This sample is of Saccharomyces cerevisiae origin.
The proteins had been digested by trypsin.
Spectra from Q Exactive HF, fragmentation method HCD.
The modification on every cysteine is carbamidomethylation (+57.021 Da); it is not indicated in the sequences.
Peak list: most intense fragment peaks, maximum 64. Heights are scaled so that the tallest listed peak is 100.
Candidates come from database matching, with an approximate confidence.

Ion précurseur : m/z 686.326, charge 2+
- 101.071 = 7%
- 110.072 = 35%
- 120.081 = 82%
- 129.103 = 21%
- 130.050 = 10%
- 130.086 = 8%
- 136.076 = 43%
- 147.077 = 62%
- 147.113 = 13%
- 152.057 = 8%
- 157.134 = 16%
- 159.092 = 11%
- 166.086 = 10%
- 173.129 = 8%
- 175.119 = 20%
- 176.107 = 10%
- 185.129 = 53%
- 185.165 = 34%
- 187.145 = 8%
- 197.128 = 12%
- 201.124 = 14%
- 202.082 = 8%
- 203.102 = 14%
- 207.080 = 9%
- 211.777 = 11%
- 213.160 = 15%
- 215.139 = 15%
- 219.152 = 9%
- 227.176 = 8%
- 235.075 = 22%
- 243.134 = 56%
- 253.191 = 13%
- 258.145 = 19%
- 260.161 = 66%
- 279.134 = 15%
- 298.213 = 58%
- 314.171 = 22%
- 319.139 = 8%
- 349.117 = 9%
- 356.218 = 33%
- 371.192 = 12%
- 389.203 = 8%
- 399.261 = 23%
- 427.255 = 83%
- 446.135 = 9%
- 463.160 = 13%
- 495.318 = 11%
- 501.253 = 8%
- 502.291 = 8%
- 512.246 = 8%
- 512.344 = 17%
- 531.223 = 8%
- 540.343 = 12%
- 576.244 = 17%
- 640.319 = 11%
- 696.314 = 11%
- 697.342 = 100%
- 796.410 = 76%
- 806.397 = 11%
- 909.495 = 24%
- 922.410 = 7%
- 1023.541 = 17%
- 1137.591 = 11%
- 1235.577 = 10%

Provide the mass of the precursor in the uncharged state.
Take the m/z, subtract 1.00728, multiply what remains by 2, and you get 1370.637 Da.

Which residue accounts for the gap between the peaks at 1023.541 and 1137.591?
It works out to 114.050, which fits asparagine (N) (residue mass 114.043).

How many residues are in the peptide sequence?
A total of 12 residues.

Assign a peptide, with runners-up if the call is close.
M[Oxidation]SNNLVGGFFNR 0.99

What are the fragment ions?
* 120.081 = imm. F
* 175.119 = y1+
* 207.080 = a2+
* 235.075 = b2+
* 349.117 = b3+
* 446.135 = b4-NH3+
* 463.160 = b4+
* 512.246 = b5-CH4SO+
* 576.244 = b5+
* 640.319 = y5+
* 697.342 = y6+
* 796.410 = y7+
* 909.495 = y8+
* 1023.541 = y9+
* 1137.591 = y10+

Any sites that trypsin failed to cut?
The peptide contains none.

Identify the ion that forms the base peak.
m/z 697.342 is due to y6+, that is, the last 6 residues (GGFFNR), charge 1+.

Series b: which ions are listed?
b2, b3, b4 and b5.

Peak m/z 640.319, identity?
The peak at m/z 640.319 is the ion y5+, which here means the last 5 residues (GFFNR), charge 1+.